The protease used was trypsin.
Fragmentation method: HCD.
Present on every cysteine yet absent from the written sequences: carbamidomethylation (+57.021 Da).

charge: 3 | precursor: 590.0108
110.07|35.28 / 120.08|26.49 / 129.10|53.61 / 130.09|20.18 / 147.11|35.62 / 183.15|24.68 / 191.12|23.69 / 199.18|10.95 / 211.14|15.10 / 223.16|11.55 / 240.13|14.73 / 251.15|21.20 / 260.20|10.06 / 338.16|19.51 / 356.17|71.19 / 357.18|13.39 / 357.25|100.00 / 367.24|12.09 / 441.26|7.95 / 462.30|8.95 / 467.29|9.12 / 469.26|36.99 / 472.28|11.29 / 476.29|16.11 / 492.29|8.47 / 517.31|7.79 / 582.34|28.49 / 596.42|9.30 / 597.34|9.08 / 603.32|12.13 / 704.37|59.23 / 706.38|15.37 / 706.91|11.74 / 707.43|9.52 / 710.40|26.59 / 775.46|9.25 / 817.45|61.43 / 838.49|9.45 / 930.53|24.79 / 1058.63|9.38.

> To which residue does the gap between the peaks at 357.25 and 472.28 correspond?
Here the gap is 115.03, a match for aspartate (D) with its residue mass of 115.03.

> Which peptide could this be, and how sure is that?
1. AFHLLQKLLTMDPIK (99%)

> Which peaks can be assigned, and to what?
mz,ion
147.11,y1
260.20,y2
357.25,y3
472.28,y4
603.32,y5
704.37,y6
817.45,y7
930.53,y8
1058.63,y9
775.46,y13^2+
517.31,y13^3+
356.17,b3
469.26,b4
582.34,b5
710.40,b6
838.49,b7
476.29,b8^2+
129.10,y1-H2O
130.09,y1-NH3
338.16,b3-H2O
467.29,b8-H2O^2+
191.12,a2
441.26,a4
183.15,int(PI-CO)
211.14,int(PI)
223.16,int(HL-CO)
251.15,int(HL)
492.29,int(HLLQ)
110.07,Imm-H
120.08,Imm-F